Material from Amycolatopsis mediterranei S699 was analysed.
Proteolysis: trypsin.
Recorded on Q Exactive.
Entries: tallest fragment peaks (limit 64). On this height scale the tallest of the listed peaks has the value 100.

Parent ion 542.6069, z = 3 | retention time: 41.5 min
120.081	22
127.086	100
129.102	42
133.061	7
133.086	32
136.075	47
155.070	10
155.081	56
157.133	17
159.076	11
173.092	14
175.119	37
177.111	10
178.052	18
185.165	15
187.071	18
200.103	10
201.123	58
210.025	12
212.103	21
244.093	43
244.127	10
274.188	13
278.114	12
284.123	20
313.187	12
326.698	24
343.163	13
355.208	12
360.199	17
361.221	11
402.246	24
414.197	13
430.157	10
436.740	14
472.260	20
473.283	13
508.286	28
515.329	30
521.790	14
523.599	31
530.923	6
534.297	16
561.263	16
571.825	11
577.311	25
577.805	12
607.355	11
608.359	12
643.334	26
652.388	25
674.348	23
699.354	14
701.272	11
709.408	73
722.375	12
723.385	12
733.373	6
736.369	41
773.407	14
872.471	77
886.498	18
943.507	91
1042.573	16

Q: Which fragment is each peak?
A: 127.086 a2 | 943.507 y8 | 872.471 y7 | 709.408 y6 | 155.081 b2 | 136.075 immonium Y | 244.093 internal DQ | 736.369 y13++ | 175.119 y1 | 523.599 y14+++ | 515.329 y4 | 643.334 y11++ | 577.311 y10-NH3++ | 652.388 y5 | 326.698 y5++ | 402.246 y3 | 212.103 b3 | 284.123 internal PGE | 472.260 y8++ | 187.071 internal GE | 1042.573 y9 | 521.790 y9++ | 436.740 y7++ | 343.163 internal DQV | 274.188 y2 | 414.197 internal DQVA | 355.208 y6++ | 159.076 internal GE-CO | 430.157 internal GEDQ

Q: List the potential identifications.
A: GPGEDQVAYGHLQVR [secure]